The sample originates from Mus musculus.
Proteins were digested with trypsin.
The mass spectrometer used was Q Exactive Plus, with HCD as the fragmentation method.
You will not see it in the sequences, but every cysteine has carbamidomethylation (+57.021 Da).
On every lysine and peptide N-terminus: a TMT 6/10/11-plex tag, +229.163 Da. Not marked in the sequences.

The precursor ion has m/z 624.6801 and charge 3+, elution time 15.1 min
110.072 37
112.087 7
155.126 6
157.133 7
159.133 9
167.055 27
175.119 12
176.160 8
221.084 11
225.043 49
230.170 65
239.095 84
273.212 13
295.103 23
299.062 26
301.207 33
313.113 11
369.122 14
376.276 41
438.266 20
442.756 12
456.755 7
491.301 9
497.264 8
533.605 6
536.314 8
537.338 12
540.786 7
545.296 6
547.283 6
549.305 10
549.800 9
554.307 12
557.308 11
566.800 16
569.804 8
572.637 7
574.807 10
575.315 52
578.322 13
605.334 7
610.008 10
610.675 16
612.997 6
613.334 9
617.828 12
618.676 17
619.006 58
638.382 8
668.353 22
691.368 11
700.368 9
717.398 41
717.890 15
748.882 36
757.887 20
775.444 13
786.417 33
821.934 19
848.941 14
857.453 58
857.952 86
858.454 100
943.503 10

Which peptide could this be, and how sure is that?
#1 AHVTHHSRPEDK	99%

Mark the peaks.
[(110.072, "immonium H"), (112.087, "immonium R-NH3"), (230.170, "cleaved tag"), (273.212, "a1"), (301.207, "b1"), (376.276, "y1"), (438.266, "b2"), (456.755, "b6 2+"), (491.301, "y2"), (537.338, "b3"), (540.786, "y7-NH3 2+"), (569.804, "b8-NH3 2+"), (578.322, "b8 2+"), (617.828, "y8 2+"), (618.676, "prec-H2O 3+"), (619.006, "prec-NH3 3+"), (638.382, "b4"), (668.353, "y9 2+"), (691.368, "b10 2+"), (700.368, "y4-NH3"), (717.398, "y4"), (717.890, "y10 2+"), (748.882, "b11 2+"), (775.444, "b5"), (786.417, "y11 2+"), (943.503, "y6-NH3")]

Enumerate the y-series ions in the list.
y1, y2, y4, y8, y9, y10 and y11.

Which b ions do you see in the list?
b1, b2, b3, b4, b5, b6, b8, b10 and b11.

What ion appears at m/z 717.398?
The ion y4 gives the peak at m/z 717.398; it corresponds to the last 4 residues (PEDK), charge 1+.

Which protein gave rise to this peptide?
H-2 class I histocompatibility antigen, K-Q alpha chain (H2-K1, P14428), residues 168 to 179 (other genes whose proteins hold it: 1).